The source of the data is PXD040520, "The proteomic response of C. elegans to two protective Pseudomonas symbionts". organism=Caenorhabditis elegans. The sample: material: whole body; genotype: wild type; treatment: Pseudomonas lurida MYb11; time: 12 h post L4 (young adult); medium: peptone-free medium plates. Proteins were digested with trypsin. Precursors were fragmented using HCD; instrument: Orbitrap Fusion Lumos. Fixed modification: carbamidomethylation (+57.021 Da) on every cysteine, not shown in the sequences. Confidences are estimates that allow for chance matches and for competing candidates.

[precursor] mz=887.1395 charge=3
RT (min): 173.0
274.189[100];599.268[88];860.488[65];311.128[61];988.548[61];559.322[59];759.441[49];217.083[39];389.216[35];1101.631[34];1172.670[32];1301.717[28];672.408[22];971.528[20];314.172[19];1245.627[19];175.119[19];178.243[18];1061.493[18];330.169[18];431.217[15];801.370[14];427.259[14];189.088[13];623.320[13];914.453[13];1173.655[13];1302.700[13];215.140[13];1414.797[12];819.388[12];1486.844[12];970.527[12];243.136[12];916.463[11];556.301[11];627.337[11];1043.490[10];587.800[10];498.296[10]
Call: SELTSTEAIELAIEALQTSLGIDVR
Match confidence: high
Alternatives: none close
PTMs: none | Elemental formula: C114H195N29O43 | Error: +0.1 ppm | Bonds covered: 15 of 24 | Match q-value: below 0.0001 | From protein: Proteasome subunit alpha type-6 (pas-1, O17586) | Neutral mass: 2658.397 Da | Residues the ladder does not order: S1-E2, S5-A12, G21-I22
Explained peaks:
y2: 274.189
y8: 860.488
y9: 988.548
y5: 559.322
y7: 759.441
b2: 217.083
y3: 389.216
y10: 1101.631
y11: 1172.670
y12: 1301.717
y6: 672.408
y9-17: 971.528
internal EAI: 314.172
b12: 1245.627
y1: 175.119
b3: 330.169
b4: 431.217
b8-18: 801.370
internal AIEL: 427.259
a2: 189.088
b9-18: 914.453
internal LT: 215.140
y13: 1414.797
internal EL: 243.136
b10-18: 1043.490